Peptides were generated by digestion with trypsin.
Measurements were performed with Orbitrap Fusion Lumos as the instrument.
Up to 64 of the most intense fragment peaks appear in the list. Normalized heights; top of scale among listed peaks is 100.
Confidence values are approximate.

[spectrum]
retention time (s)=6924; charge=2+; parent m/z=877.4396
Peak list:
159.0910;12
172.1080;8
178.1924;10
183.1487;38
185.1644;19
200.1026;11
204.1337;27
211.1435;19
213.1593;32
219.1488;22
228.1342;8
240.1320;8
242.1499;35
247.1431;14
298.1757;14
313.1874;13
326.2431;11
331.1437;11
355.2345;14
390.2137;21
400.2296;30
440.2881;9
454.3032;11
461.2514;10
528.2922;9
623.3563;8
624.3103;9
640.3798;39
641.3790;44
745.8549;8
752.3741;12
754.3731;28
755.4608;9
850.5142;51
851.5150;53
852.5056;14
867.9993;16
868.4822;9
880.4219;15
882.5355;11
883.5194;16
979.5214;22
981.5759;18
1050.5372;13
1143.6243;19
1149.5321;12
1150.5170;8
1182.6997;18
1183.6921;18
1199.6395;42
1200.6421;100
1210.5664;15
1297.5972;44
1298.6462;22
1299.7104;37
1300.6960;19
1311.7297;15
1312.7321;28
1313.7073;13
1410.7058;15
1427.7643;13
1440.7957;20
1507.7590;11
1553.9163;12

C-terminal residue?
Residue: lysine (K).

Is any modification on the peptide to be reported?
Yes. Present: carbamidomethylation on C6.

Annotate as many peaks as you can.
204.1337 -> y2 +GK; 390.2137 -> y3 +W; 461.2514 -> y4 +A; 624.3103 -> y5 +Y; 752.3741 -> y6 +Q; 880.4219 -> y7 +Q; 1050.5372 -> y9 +AV; 1210.5664 -> y10 +C[Carbamidomethyl]; 1297.5972 -> y11 +S; 754.3731 -> y13++ +PL; 247.1431 -> b2 +VF; 745.8549 -> y13-NH3++; 219.1488 -> a2; 298.1757 -> internal PLS; 331.1437 -> internal C[Carbamidomethyl]AV; 159.0910 -> imm W

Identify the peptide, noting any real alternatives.
VFPLSC[Carbamidomethyl]AVQQYAWGK (prob. 0.99)
Likely interfering peptide: VLIQVGYEPLPPTIGR (2+), giving 213.1593 -> b2; 326.2431 -> b3; 454.3032 -> b4; 640.3798 -> y6; 850.5142 -> y8; 1199.6395 -> y11